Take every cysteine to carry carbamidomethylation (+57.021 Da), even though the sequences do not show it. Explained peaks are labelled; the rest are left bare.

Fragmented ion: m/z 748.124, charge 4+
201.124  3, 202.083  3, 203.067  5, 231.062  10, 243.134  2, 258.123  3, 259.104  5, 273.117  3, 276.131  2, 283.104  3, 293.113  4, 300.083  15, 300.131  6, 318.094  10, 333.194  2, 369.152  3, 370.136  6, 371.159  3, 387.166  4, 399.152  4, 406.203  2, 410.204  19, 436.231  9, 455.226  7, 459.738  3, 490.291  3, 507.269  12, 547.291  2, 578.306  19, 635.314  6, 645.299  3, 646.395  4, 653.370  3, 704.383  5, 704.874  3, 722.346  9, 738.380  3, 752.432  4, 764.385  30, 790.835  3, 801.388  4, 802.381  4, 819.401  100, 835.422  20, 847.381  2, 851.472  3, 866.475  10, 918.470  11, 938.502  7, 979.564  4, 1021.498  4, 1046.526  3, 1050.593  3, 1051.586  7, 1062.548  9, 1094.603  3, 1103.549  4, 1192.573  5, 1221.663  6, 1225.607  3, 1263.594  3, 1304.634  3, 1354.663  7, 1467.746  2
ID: no peptide assigned
Part of the spectrum fits: LPTGLGNVNLAGNWAWAAGFGR/3 at m/z 748.06, with y4 436.231, y5 507.269, y6 578.306, b8 752.432, y7 764.385, y8 835.422, b9 866.475, b10 979.564, y9 1021.498, b11 1050.593, b13 1221.663, y12 1263.594

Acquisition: The analysed material came from Galleria mellonella. The study asks whether wax worm (Galleria mellonella larva) saliva and its enzymes oxidize and depolymerize polyethylene. Saliva proteins were profiled by shotgun proteomics, and fractions from size exclusion and ion exchange chromatography were analysed to narrow down candidate oxidases. Recorded for this sample: material: saliva; time: larva; medium: beeswax. Protease used: trypsin. What were the spectra measured on? Q Exactive HF.